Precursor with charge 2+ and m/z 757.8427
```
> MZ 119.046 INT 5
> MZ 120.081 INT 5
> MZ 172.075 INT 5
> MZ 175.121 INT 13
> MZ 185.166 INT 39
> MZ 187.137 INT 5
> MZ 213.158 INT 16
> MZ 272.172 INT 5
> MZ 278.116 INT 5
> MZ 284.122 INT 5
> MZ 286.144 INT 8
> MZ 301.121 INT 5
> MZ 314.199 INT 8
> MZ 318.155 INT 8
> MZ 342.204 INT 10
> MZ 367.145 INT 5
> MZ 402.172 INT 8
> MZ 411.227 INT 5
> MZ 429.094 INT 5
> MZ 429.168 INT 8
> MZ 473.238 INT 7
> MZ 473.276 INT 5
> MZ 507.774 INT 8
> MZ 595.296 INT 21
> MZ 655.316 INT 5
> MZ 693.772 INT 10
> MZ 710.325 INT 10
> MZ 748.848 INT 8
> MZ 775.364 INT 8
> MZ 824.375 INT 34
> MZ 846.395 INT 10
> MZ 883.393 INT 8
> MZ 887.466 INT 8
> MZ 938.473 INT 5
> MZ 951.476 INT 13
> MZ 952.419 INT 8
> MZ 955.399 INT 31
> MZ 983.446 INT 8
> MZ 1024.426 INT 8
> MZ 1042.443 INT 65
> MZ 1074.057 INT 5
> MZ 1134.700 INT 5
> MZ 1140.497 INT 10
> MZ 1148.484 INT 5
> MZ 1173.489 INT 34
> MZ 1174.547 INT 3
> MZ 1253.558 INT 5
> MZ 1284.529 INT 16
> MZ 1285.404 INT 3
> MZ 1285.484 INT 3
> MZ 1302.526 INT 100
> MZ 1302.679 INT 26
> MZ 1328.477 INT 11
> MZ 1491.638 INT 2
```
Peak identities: y(1) +R = 175.121, y(4) +SWF = 595.296, y(5) +D = 710.325, y(6) +N = 824.375, y(7) +M = 955.399, y(8) +S = 1042.443, y(9) +M = 1173.489, y(10) +E = 1302.526, b(2) +VI = 213.158, b(3) +E = 342.204, b(4) +M = 473.238, y(8)-H2O = 1024.426, y(10)-H2O = 1284.529, y(10)-NH3 = 1285.484, a(2) = 185.166, precursor-H2O++ = 748.848, Imm-F = 120.081
Candidate: VIEMSMNDSWFR
Match probability: 99%
Formula: C66H99N17O20S2 | Calculated mass: 1513.6694 Da | Share of listed intensity explained: 61% | Bond coverage: 8 of 11 | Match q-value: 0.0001 | Observed mass: 1513.671 Da

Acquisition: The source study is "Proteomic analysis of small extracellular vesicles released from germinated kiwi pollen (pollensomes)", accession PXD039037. Organism(s): Actinidia chinensis. Recorded for this sample: material: extracellular vesicles from pollen; treatment: germinated pollen; medium: germination medium (10% sucrose, boric acid, calcium nitrate). The proteins underwent trypsin digestion. Tandem mass spectra were obtained on TripleTOF 6600.